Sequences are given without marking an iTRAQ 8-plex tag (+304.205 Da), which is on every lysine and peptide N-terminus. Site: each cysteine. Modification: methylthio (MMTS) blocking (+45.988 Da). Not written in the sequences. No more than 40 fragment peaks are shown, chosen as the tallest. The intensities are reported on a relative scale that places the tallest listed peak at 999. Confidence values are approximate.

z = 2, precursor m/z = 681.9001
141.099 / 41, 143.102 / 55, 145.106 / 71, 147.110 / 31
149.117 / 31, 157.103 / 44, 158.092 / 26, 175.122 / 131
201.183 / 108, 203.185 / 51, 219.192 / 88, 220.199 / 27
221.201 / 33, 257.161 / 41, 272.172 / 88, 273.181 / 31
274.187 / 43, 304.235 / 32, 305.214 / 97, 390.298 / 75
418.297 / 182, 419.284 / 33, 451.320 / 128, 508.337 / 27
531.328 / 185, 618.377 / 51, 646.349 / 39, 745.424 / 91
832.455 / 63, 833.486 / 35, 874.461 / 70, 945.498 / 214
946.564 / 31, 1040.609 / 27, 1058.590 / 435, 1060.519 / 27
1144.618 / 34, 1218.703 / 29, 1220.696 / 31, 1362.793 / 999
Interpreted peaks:
- y1, 175.122
- y2, 274.187
- y5, 531.328
- y6, 646.349
- y7, 745.424
- y8, 874.461
- y9, 945.498
- b1, 418.297
- b3, 618.377
- y1-NH3, 158.092
- y2-NH3, 257.161
- a1, 390.298
- precursor, 1362.793
- whole tag, 305.214
Top hit: IAEVDASVVR
Match confidence: 0.99
Close rivals: none
Theoretical neutral mass: 1361.7821 Da | Mass error: +2.6 ppm | Matched intensity: 58% | Species: Homo sapiens | Measured neutral mass: 1361.786 Da | Order taken from the database: A6-V8

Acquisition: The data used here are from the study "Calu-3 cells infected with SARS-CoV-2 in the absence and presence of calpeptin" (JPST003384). The material is from Homo sapiens. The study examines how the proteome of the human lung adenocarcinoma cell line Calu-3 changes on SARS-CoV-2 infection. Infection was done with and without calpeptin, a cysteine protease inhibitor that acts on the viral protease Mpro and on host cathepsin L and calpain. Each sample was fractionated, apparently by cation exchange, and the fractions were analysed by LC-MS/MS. Sample details: strain: Calu-3; material: cells. The proteins were cleaved with trypsin. Acquisition was done on TripleTOF 5600.